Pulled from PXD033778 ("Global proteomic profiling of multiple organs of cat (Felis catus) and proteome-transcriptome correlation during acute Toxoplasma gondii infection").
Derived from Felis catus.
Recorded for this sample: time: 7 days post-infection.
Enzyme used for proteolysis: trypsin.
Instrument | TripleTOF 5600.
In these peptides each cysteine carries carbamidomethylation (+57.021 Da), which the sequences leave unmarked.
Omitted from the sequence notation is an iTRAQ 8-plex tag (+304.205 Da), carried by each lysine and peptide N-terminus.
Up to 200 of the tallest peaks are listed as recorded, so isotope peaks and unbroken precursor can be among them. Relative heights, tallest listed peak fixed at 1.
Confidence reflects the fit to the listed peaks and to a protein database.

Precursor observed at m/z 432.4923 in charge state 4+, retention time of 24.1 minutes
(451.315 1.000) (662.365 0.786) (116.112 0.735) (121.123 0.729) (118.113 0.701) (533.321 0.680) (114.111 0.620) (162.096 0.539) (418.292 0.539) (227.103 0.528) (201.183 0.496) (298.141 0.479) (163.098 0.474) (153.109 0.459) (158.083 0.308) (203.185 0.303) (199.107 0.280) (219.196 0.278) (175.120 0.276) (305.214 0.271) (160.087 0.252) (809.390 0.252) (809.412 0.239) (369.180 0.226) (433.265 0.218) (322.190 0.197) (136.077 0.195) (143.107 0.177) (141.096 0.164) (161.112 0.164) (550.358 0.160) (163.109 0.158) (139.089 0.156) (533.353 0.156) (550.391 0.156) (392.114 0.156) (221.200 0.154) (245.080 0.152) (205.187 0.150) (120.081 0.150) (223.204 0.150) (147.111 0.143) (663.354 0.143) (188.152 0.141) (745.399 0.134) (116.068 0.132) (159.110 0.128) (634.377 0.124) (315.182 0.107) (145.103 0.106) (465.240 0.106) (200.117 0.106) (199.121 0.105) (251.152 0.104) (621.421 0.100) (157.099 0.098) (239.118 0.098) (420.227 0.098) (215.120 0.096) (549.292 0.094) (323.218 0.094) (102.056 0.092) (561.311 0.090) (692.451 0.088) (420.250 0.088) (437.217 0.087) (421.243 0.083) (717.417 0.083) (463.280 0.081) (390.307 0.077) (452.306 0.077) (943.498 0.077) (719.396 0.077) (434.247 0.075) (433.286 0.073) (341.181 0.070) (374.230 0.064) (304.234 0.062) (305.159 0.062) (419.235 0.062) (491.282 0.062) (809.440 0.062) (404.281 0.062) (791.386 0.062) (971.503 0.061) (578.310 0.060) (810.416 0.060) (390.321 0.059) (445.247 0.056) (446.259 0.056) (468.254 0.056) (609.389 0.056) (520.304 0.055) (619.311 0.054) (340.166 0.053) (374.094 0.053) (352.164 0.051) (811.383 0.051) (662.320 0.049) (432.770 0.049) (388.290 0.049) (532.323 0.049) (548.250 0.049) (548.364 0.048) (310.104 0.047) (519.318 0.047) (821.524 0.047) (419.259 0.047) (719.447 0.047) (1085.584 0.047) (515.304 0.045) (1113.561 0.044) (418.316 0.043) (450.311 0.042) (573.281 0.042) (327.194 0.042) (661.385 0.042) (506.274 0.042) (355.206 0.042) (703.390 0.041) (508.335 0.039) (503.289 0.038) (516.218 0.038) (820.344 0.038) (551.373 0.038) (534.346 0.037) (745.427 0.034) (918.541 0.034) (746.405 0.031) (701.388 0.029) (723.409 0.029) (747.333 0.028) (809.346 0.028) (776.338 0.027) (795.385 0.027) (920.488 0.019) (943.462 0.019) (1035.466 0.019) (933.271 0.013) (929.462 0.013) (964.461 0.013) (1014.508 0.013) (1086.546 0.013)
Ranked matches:
  IDEM(+15.99)PEAAVK, confident
Calculated monoisotopic mass: 1725.9432 Da | Mass error: -1.8 ppm | Explained intensity: 34% | Cleavages seen: 8 of 9 | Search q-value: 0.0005 | Protein match: PWWP domain-containing protein (HDGF, A0ABI7X5Q9) | Position in protein: 73-82 | Observed mass: 1725.940 Da | Residues the ladder does not order: P5-E6
Interpreted peaks: 451.315: y1+, 550.391: y2+, 621.421: y3+, 692.451: y4+, 918.541: y6+, 418.292: b1+, 533.321: b2+, 662.365: b3+, 809.412: b4+, 533.353: y2-NH3+, 515.304: b2-H2O+, 745.399: b4-CH4SO+, 791.386: b4-H2O+, 1113.561: b8-CH4SO+, 390.307: a1+, 634.377: a3+, 298.141: internal PEA, 102.056: imm E, 114.111: tag reporter, 116.112: tag reporter, 118.113: tag reporter, 746.405: b4-CH4SO+ isotope, 810.416: b4+ isotope